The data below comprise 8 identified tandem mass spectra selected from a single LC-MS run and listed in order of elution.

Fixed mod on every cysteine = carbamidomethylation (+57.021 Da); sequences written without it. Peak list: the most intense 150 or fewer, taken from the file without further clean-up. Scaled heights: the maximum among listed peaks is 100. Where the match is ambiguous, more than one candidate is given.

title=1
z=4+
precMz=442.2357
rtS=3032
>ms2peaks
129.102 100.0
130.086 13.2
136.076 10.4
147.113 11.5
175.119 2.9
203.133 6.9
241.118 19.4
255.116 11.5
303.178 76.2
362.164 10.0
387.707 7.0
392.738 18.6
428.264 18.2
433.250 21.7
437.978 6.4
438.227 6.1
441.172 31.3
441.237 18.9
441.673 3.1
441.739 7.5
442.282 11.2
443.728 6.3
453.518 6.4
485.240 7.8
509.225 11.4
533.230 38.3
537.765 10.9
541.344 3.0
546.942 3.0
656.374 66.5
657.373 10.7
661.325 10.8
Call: KLAHELNGELKDDQR
Confidence in the match: confident
Peak labels:
175.119  y1
303.178  y2
387.707  y6++
433.250  b4-NH3
437.978  p-NH3++++
438.227  p-NH3++++ iso1
485.240  y12+++
533.230  y4
537.765  y9++
661.325  y5

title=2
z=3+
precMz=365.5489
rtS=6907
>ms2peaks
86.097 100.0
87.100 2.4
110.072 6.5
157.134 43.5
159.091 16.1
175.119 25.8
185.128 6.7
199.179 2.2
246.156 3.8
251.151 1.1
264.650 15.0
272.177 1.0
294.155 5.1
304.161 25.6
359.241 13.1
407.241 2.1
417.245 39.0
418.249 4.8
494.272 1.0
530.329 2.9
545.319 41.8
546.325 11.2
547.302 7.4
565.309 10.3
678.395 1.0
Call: GVHLSALIER
Confidence in the match: confident
Peak labels:
86.097  L/I immonium
87.100  L/I immonium iso1
110.072  H immonium
157.134  internal-AL-CO
175.119  y1
185.128  internal-AL
251.151  internal-HL
294.155  b3
304.161  y2
407.241  b4
417.245  y3
418.249  y3 iso1
494.272  b5
530.329  y4
547.302  b6-H2O
565.309  b6
678.395  b7

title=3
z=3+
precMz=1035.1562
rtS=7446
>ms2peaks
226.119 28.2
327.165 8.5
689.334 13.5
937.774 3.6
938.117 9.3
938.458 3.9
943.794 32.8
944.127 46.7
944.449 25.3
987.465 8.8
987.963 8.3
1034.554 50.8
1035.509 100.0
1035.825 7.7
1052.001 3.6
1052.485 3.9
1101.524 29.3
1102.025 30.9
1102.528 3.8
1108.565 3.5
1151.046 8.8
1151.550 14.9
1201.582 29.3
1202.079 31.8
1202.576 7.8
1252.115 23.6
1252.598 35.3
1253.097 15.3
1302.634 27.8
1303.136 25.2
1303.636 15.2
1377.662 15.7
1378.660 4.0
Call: [Gln->pyro-Glu]-QYPQTTTVVEGHTDSVGPDAYNQKLSER
Confidence in the match: probable
Peak labels:
226.119  internal-PQ
327.165  internal-PQT
689.334  y12++
943.794  y26+++
944.127  y26+++ iso1
987.465  y18++
987.963  y18++ iso1
1052.001  y19++
1101.524  y20++
1102.025  y20++ iso1
1102.528  y20++ iso2
1108.565  y9
1151.046  y21++
1151.550  y21++ iso1
1201.582  y22++
1202.079  y22++ iso1
1202.576  y22++ iso2
1252.115  y23++
1302.634  y24++
1303.136  y24++ iso1
1303.636  y24++ iso2
1377.662  y12
1378.660  y12 iso1

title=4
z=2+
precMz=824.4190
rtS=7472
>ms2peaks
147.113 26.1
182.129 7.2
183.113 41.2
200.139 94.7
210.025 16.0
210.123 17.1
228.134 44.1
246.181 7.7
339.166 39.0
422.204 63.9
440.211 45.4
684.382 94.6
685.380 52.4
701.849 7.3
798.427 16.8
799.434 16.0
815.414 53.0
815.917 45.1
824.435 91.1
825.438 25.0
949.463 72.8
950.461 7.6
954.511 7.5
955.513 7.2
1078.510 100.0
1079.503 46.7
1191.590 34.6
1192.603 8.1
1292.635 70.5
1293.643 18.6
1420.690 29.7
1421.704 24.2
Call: QVQTLESDQEMLVK
Confidence in the match: confident
Peak labels:
147.113  y1
200.139  a2
210.123  b2-H2O
228.134  b2
246.181  y2
339.166  b3-NH3
440.211  b4-NH3
701.849  y12-H2O++
815.414  p-H2O++
815.917  p-H2O++ iso1
949.463  y8
950.461  y8 iso1
1078.510  y9
1191.590  y10
1192.603  y10 iso1
1292.635  y11
1293.643  y11 iso1
1420.690  y12
1421.704  y12 iso1

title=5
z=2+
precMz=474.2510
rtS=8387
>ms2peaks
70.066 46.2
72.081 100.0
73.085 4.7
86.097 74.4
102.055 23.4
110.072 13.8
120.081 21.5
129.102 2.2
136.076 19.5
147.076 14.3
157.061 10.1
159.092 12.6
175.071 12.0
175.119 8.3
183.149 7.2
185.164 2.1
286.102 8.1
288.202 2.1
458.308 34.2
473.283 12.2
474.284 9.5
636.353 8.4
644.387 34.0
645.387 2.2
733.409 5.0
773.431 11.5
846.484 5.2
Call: SSEWGLLR
Confidence in the match: confident
Peak labels:
86.097  L/I immonium
102.055  E immonium
147.076  a2
157.061  b2-H2O
159.092  W immonium
175.071  b2
175.119  y1
286.102  b3-H2O
288.202  y2
458.308  y4
644.387  y5
645.387  y5 iso1
773.431  y6

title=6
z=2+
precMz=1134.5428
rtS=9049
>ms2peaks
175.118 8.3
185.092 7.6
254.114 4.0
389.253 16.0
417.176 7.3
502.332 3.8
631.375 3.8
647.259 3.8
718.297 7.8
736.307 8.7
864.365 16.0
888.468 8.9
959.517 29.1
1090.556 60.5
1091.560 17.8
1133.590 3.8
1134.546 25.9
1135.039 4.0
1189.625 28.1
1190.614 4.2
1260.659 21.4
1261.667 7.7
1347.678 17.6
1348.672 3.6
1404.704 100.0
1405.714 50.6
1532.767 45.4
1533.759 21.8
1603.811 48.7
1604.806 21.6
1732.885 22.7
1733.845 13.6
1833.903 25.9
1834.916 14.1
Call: SPSYTEAQGSAVMAQEEITIR
Confidence in the match: confident
Peak labels:
175.118  y1
185.092  b2
254.114  b3-H2O
389.253  y3
417.176  b4-H2O
502.332  y4
631.375  y5
647.259  b6-H2O
718.297  b7-H2O
736.307  b7
864.365  b8
888.468  y7
959.517  y8
1090.556  y9
1091.560  y9 iso1
1134.546  p++
1135.039  p++ iso1
1189.625  y10
1260.659  y11
1261.667  y11 iso1
1347.678  y12
1348.672  y12 iso1
1404.704  y13
1405.714  y13 iso1
1532.767  y14
1533.759  y14 iso1
1603.811  y15
1604.806  y15 iso1
1732.885  y16
1833.903  y17
1834.916  y17 iso1

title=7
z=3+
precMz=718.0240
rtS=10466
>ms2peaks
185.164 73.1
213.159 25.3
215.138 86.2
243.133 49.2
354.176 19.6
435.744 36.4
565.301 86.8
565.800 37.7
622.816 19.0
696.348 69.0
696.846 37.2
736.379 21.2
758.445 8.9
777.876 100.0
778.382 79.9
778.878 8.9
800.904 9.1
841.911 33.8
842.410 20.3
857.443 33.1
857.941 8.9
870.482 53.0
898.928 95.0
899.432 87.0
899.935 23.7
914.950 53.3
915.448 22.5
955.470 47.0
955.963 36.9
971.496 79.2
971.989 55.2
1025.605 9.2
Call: ELLNQYFDTPERELSAAR
Confidence in the match: probable
Peak labels:
215.138  a2
243.133  b2
565.301  y10++
565.800  y10++ iso1
622.816  y11++
696.348  y12++
696.846  y12++ iso1
777.876  y13++
778.382  y13++ iso1
778.878  y13++ iso2
841.911  y14++
842.410  y14++ iso1
898.928  y15++
899.432  y15++ iso1
899.935  y15++ iso2
955.470  y16++
955.963  y16++ iso1

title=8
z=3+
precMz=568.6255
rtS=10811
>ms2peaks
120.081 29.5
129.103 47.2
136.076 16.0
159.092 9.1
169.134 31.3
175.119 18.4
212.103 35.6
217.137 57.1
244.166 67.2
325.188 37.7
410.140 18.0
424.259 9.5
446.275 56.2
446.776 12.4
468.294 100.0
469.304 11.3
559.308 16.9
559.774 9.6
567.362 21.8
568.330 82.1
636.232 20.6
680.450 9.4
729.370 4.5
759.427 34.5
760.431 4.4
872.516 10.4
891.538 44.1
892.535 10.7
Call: M[Oxidation]DFPEPVISLSVEPK
Confidence in the match: probable
Peak labels:
120.081  F immonium
129.103  y1-H2O
244.166  y2
410.140  b3
559.308  y5
636.232  b5
759.427  y7
760.431  y7 iso1
872.516  y8

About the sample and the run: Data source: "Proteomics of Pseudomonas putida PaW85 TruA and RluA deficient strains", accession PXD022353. The biological material was derived from Pseudomonas putida KT2440. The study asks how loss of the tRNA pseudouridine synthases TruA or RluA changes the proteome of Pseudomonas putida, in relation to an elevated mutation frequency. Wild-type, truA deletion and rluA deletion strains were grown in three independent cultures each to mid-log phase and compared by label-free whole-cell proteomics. Recorded for this sample: strain: PaW85 (KT2440 isogenic); material: whole cells; genotype: truA deletion; medium: M9 glucose + casamino acids; time: mid-log phase. enzyme=trypsin. Instrument used: LTQ Orbitrap XL.